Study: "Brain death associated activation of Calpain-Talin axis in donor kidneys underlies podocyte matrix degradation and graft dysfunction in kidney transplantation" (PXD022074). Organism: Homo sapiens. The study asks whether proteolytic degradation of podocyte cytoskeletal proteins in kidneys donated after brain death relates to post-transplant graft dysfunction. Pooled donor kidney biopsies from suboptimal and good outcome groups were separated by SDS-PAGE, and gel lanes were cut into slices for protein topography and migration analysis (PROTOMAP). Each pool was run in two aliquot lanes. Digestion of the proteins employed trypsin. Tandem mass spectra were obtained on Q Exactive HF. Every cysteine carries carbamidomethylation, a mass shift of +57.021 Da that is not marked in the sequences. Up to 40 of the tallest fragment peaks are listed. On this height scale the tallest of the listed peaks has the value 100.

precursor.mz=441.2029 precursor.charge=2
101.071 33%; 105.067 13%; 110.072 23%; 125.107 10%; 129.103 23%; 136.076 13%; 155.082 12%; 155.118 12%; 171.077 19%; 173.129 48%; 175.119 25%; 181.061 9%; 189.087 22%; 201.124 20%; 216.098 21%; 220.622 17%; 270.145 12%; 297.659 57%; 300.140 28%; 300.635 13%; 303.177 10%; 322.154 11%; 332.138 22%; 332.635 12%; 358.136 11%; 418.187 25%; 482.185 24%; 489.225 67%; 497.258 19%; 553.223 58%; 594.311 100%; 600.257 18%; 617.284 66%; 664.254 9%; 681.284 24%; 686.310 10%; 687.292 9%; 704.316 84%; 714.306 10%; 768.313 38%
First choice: LSQACM(ox)R [99%]
Modified residues: oxidation on M6
Calculated mass: 880.3895 Da
Explained intensity: 51%
Cleavages seen: 6 of 6
Source protein: 3-hydroxyisobutyryl-CoA hydrolase, mitochondrial (HIBCH, Q6NVY1)
Location: 332-338
Species: Homo sapiens
Observed mass: 880.391 Da
Interpreted peaks:
175.119 → y1
322.154 → y2
482.185 → y3
553.223 → y4
681.284 → y5
768.313 → y6
201.124 → b2
418.187 → y3-64
489.225 → y4-64
617.284 → y5-64
664.254 → y5-17
332.635 → y5-17^2
704.316 → y6-64
173.129 → a2
101.071 → imm. Q